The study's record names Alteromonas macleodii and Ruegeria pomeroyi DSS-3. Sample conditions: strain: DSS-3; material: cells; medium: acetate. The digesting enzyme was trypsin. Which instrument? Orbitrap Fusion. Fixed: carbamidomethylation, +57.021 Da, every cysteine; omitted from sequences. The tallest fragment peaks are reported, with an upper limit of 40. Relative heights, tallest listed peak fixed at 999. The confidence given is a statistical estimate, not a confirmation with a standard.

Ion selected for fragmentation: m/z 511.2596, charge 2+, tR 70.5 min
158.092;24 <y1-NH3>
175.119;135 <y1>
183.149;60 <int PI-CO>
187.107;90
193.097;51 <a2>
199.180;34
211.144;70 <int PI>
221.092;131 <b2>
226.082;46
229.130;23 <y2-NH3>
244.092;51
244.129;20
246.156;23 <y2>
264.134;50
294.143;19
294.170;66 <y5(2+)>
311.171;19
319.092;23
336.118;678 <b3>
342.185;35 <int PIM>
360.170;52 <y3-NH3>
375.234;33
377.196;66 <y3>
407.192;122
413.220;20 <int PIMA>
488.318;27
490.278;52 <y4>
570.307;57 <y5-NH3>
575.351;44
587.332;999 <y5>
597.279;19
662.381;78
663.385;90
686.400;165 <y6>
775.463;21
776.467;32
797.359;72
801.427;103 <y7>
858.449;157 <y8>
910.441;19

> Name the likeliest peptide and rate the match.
{"YGDVPIMAR": 0.99}
Apparently also in the isolation window: ENISSISLR (2+), giving b2 244.092, y3 375.234, y4 488.318, y5 575.351, y6 662.381, y7 775.463